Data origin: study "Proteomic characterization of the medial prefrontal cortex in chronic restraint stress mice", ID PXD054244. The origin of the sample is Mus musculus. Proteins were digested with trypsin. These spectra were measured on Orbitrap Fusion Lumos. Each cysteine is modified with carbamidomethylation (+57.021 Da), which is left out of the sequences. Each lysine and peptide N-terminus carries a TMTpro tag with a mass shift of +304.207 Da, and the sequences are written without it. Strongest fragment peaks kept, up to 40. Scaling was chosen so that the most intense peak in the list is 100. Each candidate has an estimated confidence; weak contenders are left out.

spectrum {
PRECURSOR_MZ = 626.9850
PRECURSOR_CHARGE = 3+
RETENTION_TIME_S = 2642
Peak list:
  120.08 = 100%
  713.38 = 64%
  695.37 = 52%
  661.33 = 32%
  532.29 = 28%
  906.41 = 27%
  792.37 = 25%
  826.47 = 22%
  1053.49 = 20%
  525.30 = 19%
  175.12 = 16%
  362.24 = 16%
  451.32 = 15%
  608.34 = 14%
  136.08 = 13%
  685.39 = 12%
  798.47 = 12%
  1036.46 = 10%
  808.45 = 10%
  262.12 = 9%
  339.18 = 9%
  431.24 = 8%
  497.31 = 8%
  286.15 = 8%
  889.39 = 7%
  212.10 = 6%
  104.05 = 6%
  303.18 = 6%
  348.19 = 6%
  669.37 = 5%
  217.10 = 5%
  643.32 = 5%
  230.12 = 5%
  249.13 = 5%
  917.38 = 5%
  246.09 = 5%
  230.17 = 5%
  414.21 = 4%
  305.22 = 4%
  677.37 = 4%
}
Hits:
1) GYTSIFNMETQQR - confident
Mods: only the fixed ones | Formula: C75[13C]7H128N20[15N]2O26S | Precursor mass error: +3.5 ppm | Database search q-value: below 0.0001 | Taxon: Mus musculus | Observed mass: 1877.933 Da | Order not fixed by the main ion series: T3-S4
Explained peaks: 104.05 = immonium M | 120.08 = immonium F | 136.08 = immonium Y | 175.12 = y1 | 212.10 = internal TQ-H2O | 230.12 = internal TQ | 246.09 = internal NM | 262.12 = internal FN | 286.15 = y2-NH3 | 303.18 = y2 | 305.22 = whole tag | 348.19 = internal SIF | 362.24 = b1 | 414.21 = y3-NH3 | 431.24 = y3 | 497.31 = a2 | 525.30 = b2 | 532.29 = y4 | 608.34 = b3-H2O | 643.32 = y5-H2O | 661.33 = y5 | 685.39 = a4 | 695.37 = b4-H2O | 713.38 = b4 | 792.37 = y6 | 798.47 = a5 | 808.45 = b5-H2O | 826.47 = b5 | 889.39 = y7-NH3 | 906.41 = y7 | 1036.46 = y8-NH3 | 1053.49 = y8